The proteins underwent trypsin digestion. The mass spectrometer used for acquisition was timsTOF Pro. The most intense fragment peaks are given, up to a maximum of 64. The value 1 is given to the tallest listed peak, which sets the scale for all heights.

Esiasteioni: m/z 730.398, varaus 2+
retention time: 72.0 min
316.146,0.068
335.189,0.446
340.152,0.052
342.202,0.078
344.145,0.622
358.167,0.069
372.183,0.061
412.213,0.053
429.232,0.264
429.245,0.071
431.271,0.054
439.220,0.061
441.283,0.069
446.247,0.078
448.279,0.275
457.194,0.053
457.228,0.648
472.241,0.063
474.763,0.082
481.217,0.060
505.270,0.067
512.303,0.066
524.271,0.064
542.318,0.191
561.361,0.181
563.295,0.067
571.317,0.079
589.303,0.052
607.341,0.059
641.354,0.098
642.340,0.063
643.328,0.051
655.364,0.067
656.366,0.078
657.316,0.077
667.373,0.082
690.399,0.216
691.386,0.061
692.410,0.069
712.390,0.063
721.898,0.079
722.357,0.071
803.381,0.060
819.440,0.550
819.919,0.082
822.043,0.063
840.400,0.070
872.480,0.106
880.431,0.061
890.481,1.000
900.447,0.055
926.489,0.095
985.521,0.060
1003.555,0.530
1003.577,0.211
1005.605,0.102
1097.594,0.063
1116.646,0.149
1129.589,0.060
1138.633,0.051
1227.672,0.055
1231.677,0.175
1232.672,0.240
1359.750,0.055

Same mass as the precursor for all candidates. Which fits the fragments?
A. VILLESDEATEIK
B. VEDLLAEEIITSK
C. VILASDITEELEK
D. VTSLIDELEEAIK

Option B: VEDLLAEEIITSK. Count the b and y ions that match: 0 for A, 12 for B, 0 for C and 0 for D.

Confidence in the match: 99%
What each peak is:
y_3 335.189
y_4 448.279
y_5 561.361
y_6 690.399
y_7 819.440
y_8 890.481
y_9 1003.577
y_10 1116.646
y_11 1231.677
b_3 344.145
b_4 457.228
b_6 641.354
y_8-H2O 872.480
y_11-H2O++ 607.341
b_4-H2O 439.220
a_3 316.146
a_4 429.232
precursor-NH3++ 721.898
int(DLL) 342.202
y_11 13C 1232.672